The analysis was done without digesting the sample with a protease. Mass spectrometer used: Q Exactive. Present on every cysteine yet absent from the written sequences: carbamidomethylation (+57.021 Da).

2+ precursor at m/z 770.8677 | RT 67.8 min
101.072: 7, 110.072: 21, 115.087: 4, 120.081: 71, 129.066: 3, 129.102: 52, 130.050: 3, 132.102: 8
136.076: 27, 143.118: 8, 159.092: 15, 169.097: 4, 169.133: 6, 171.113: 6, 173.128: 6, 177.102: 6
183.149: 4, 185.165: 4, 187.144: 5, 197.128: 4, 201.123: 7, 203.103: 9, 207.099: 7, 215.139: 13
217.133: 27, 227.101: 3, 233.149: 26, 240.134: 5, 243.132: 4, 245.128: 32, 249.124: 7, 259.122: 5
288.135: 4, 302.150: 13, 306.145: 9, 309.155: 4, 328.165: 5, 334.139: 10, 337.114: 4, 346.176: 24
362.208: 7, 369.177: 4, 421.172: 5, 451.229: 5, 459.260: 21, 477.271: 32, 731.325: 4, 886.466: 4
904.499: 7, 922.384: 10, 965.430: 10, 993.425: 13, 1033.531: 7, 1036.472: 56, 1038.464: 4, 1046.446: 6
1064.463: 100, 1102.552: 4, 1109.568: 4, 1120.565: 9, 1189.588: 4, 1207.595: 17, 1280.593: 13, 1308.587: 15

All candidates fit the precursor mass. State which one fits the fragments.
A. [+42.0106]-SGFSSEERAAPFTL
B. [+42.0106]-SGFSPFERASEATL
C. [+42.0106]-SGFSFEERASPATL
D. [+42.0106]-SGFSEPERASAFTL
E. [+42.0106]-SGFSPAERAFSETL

Candidate A. The b and y ion matches total 13 for A, 8 for B, 8 for C, 8 for D and 8 for E.

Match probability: 99%
Annotated peaks: 120.081: immonium F; 130.050: b1; 132.102: y1; 169.097: int. AP; 215.139: y2-H2O; 217.133: int. PF-CO; 233.149: y2; 240.134: int. AAP; 245.128: int. PF; 249.124: int. FT; 306.145: a3; 328.165: int. PFT-H2O; 334.139: b3; 346.176: int. PFT; 362.208: y3-H2O; 421.172: b4; 459.260: y4-H2O; 477.271: y4; 922.384: b8; 965.430: a9; 993.425: b9; 1033.531: y9; 1036.472: a10; 1046.446: b10-H2O; 1064.463: b10; 1102.552: y10-H2O; 1120.565: y10; 1189.588: y11-H2O; 1207.595: y11; 1280.593: a12; 1308.587: b12